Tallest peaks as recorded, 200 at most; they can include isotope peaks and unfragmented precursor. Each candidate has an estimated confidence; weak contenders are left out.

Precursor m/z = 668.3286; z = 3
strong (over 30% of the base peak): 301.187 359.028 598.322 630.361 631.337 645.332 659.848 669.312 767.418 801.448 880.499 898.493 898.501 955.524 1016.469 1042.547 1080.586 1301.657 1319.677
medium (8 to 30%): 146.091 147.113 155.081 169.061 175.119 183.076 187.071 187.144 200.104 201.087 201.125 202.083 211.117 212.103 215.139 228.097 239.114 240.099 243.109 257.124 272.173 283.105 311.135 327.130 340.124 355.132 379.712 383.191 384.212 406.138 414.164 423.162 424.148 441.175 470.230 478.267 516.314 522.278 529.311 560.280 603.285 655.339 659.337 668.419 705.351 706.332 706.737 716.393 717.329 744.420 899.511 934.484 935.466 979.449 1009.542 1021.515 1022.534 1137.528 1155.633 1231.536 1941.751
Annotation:
y3: 301.187
y9: 898.501
y11: 1042.547
y6: 631.337
int. PGLDSK: 598.322
y10: 955.524
y8: 801.448
y9-H2O: 880.499
y1: 147.113
b2-H2O: 169.061
y5: 516.314
b3-H2O: 283.105
b4-H2O: 340.124
int. PGLD: 383.191
b5-H2O: 441.175
y10++: 478.267
int. GPG: 212.103
y9 iso1: 899.511
y7: 744.420
b2: 187.071
y12: 1155.633
Possible identities:
  EGNGTSNSTLSGPGLDSKPGK 99%
Formula: C81H135N25O34
Monoisotopic mass: 2001.9603 Da
Mass error: +1.8 ppm
Cleavages seen: 11 of 20
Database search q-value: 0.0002
Protein match: Mediator of RNA polymerase II transcription subunit 1 (MED1, Q15648)
Precursor neutral mass: 2001.964 Da

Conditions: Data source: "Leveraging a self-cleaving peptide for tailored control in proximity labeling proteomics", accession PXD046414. Sample: Homo sapiens. Conditions of this sample: material: cells; extract: streptavidin pull-down of biotinylated proteins. The digestion used trypsin. The instrument used was Q Exactive HF. Note that fragments of known charge are reported as if singly charged.